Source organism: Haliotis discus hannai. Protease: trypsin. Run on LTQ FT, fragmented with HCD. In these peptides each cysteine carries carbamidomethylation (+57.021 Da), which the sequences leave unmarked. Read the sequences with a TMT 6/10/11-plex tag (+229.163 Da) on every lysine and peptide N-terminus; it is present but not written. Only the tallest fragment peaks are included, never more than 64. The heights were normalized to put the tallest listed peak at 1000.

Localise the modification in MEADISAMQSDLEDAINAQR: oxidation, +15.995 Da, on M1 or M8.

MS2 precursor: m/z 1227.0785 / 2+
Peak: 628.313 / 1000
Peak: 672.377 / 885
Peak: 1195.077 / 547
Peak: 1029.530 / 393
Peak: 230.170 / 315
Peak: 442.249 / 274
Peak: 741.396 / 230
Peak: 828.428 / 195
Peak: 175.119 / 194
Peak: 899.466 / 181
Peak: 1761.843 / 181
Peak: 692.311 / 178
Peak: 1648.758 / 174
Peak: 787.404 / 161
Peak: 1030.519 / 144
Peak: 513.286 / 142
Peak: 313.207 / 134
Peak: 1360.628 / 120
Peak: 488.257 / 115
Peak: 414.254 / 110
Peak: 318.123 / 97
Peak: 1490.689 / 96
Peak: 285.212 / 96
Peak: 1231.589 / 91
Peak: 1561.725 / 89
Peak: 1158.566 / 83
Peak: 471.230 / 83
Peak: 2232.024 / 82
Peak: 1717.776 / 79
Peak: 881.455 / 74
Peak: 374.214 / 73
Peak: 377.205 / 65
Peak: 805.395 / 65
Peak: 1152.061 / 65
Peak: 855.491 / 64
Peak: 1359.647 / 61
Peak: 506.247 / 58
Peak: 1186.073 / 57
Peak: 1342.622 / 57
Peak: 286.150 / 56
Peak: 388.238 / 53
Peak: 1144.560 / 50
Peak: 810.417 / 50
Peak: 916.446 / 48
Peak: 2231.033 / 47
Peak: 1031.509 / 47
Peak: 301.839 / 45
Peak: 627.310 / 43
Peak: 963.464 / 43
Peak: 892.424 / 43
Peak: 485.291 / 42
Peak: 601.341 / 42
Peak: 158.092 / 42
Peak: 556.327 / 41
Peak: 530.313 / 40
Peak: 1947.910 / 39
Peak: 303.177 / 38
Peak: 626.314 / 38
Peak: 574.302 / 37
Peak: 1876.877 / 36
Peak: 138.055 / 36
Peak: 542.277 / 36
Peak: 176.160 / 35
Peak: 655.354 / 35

Fits M1, not M8: b4 at 692.311, y13 at 1490.689 and y16 at 1761.843. The position is M1, as in M[+15.9949]EADISAMQSDLEDAINAQR.

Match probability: 0.99
What each peak is: 158.09: y1-NH3 | 175.12: y1 | 230.17: intact tag | 286.15: y2-NH3 | 303.18: y2 | 374.21: y3 | 377.21: b1 | 442.25: b2-CH4SO | 471.23: y4-NH3 | 488.26: y4 | 506.25: b2 | 513.29: b3-CH4SO | 601.34: y5 | 628.31: b4-CH4SO | 655.35: y6-NH3 | 672.38: y6 | 692.31: b4 | 741.40: b5-CH4SO | 787.40: y7 | 805.40: b5 | 828.43: b6-CH4SO | 892.42: b6 | 899.47: b7-CH4SO | 916.45: y8 | 963.46: b7 | 1029.53: y9 | 1144.56: y10 | 1158.57: b9-CH4SO | 1195.08: p-CH4SO++ | 1231.59: y11 | 1342.62: y12-NH3 | 1359.65: y12 | 1360.63: b11-CH4SO | 1490.69: y13 | 1561.73: y14 | 1648.76: y15 | 1717.78: b14-CH4SO | 1761.84: y16 | 1876.88: y17 | 1947.91: y18